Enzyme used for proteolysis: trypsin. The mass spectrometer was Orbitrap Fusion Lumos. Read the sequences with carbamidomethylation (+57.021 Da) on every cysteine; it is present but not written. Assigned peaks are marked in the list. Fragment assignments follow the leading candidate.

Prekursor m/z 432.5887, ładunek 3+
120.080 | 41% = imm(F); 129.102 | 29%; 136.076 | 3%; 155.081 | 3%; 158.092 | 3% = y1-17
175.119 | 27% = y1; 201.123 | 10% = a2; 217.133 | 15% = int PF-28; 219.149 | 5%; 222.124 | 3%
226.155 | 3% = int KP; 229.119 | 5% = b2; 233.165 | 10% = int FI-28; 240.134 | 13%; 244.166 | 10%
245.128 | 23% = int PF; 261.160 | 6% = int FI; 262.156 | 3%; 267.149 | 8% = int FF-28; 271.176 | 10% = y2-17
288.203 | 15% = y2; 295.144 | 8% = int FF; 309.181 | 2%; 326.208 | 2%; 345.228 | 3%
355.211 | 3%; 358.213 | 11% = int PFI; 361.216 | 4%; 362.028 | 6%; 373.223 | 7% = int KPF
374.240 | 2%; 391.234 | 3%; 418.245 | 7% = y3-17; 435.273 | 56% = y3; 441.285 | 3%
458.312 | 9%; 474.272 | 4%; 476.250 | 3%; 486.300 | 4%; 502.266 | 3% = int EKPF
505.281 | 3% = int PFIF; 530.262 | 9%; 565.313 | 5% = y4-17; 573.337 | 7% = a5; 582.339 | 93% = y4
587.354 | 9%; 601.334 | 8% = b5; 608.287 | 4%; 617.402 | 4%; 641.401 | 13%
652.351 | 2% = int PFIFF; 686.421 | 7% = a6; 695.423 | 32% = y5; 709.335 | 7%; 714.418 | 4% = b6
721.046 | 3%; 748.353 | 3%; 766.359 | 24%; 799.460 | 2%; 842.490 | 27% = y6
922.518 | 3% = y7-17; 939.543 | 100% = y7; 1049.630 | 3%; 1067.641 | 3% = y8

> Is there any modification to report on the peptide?
None.

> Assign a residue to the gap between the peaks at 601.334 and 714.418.
Gap: 113.084 | Match: leucine or isoleucine (L/I) | Residue mass: 113.084

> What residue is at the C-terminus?
Arginine, R.

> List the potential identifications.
{"VEKPFIFFIR": "99%"}

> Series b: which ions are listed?
b2, b5 and b6.

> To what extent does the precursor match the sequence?
m/z calculated: 432.5885. Resulting error: +0.4 ppm.

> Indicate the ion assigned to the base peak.
m/z: 939.543 | Ion: y7 | Description: the last 7 residues (PFIFFIR), charge 1+

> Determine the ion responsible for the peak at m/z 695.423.
Ion y5 is the peak at m/z 695.423: the last 5 residues (IFFIR), charge 1+.